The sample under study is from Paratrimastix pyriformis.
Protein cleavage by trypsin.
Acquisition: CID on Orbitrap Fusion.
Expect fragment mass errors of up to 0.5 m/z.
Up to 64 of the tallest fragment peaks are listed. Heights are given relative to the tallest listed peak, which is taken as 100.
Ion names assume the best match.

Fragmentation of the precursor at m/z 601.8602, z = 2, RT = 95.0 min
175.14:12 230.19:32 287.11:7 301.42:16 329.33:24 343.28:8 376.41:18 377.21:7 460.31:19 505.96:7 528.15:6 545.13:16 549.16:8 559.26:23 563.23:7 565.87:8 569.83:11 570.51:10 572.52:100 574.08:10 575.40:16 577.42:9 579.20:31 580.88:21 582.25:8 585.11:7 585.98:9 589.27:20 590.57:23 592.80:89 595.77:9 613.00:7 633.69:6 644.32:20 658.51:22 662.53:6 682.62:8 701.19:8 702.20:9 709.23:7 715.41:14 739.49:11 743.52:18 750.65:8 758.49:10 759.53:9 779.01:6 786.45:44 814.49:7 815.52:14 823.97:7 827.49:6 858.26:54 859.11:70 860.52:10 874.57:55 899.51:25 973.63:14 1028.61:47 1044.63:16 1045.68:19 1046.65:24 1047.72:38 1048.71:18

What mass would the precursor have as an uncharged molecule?
1201.706 Da = 2 × (m/z − 1.00728).

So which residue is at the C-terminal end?
The residue is arginine (R).

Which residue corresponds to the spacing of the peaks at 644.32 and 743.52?
Measured gap 99.20 versus residue mass 99.07: a match to valine (V).

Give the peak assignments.
175.14: y1 +R
545.13: y5
644.32: y6 +V
743.52: y7 +V
874.57: y8 +M
329.33: b1 +(tmt)-V
460.31: b2 +M
559.26: b3 +V
658.51: b4 +V
715.41: b5 +G
786.45: b6 +A
899.51: b7 +L
1028.61: b8 +E
287.11: y2-NH3
528.15: y5-NH3
301.42: a1
592.80: prec-H2O^2

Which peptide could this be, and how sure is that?
(tmt)-VMVVGALER
Conf.: 0.99

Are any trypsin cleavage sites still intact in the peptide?
Missed sites: 0.

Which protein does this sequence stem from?
FAD-dependent oxidoreductase (PAPYR_9498, A0ABQ8UCC9), residues 267 to 275.